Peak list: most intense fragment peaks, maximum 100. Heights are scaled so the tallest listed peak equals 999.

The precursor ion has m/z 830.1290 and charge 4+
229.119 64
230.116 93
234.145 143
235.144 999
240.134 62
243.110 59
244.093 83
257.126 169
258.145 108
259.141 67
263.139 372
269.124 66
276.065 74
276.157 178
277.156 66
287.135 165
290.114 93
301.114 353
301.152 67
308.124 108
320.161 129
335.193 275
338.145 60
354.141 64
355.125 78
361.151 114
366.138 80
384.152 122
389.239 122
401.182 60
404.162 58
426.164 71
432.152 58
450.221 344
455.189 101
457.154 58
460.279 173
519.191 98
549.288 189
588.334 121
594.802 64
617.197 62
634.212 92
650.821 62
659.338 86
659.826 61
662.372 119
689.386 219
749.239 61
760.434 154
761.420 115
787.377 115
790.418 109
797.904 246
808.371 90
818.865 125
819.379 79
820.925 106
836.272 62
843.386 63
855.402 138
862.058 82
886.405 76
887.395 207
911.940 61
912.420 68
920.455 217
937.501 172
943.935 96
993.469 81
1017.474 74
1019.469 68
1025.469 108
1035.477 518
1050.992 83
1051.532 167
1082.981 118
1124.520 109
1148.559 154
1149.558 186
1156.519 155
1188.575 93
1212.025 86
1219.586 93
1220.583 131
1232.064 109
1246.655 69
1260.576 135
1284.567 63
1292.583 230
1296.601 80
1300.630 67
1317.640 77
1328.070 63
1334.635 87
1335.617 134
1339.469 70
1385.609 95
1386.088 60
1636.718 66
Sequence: VYGSAANAGSQFDYIHGM(+15.99)DEHNFQLVDTSK, probability 99%
Formula: C144H209N39O50S
Calculated monoisotopic mass: 3316.4731 Da
From protein: Eukaryotic translation initiation factor 3 subunit D (eif-3.D, P30642)
Location: 66-95
Organism: Caenorhabditis elegans
Residues the ladder does not order: V1-Y2, S4-N7, G9-Q11, G17-D19, S29-K30
Fragment assignments:
235.144: a2+
263.139: b2+
450.221: y4+
335.193: y3+
1292.583: y22++
887.395: y15++
549.288: y5+
937.501: y8+
257.126: int AAN
1051.532: y9+
287.135: int GSAA
1156.519: y19++
234.145: y2+
855.402: y15-CH4SO++
1260.576: y22-CH4SO++
320.161: b3+
818.865: y14++
662.372: y6+
1082.981: y18++
790.418: y7+
1124.520: y19-CH4SO++
1025.469: y17++
308.124: int YGS
943.935: y16++
230.116: int SAA
290.114: int YGS-H2O
1212.025: y20-NH3++
862.058: y22+++
993.469: y17-CH4SO++
1317.640: y11+
426.164: int FDY
1300.630: y11-NH3+
1636.718: y14+
594.802: y10++
1328.070: y23++
650.821: y11-NH3++
911.940: y16-CH4SO++
243.110: int NAG

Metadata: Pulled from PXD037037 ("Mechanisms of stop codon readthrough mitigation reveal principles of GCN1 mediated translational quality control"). Species in the dataset: Caenorhabditis elegans and Homo sapiens. The proteins underwent trypsin digestion. Spectra from Q Exactive HF, fragmentation method HCD.